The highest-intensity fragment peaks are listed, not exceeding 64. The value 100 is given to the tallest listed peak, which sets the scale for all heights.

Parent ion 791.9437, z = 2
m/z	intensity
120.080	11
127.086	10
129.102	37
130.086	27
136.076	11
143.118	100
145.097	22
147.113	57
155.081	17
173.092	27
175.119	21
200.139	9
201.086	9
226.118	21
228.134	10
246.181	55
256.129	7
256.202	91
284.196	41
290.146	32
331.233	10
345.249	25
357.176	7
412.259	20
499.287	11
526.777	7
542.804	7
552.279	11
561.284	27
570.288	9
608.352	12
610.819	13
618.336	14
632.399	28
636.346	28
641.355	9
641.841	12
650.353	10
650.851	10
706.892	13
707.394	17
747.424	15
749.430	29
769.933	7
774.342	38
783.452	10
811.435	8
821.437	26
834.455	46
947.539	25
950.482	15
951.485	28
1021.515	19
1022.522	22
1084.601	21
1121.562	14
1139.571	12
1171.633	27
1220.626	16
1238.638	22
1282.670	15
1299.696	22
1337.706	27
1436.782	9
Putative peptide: (+57.02)-ILQSHISDTSVVVK (confidence 0.70)
Measured neutral mass: 1581.873 Da
Fragment annotation: y1-H2O = 129.10; y1-NH3 = 130.09; a1 = 143.12; y1 = 147.11; y2 = 246.18; a2 = 256.20; b2 = 284.20; y3 = 345.25; b3 = 412.26; b4 = 499.29; b9²⁺ = 526.78; y10²⁺ = 542.80; b10-H2O²⁺ = 561.28; b10²⁺ = 570.29; a5 = 608.35; b11-H2O²⁺ = 610.82; b5-H2O = 618.34; y6 = 632.40; b5 = 636.35; y12-NH3²⁺ = 641.84; y12²⁺ = 650.35; y12²⁺ isotope = 650.85; y13²⁺ = 706.89; y13²⁺ isotope = 707.39; y7 = 747.42; b6 = 749.43; y8 = 834.46; y9 = 947.54; b8 = 951.49; y10 = 1084.60; b10-H2O = 1121.56; b10 = 1139.57; y11 = 1171.63; b11-H2O = 1220.63; b11 = 1238.64; y12-NH3 = 1282.67; y12 = 1299.70; b12 = 1337.71; b13 = 1436.78

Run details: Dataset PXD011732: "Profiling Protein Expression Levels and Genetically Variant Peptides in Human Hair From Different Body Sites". Material from Homo sapiens was analysed. Hair shafts from four body sites of subjects were analysed by label-free shotgun proteomics to test whether protein profiles and genetically variant peptides depend on anatomic site. The aim is forensic identification of individuals and of the site of origin of hair. The digestion used trypsin. The instrument was Q Exactive, and the fragmentation method was HCD.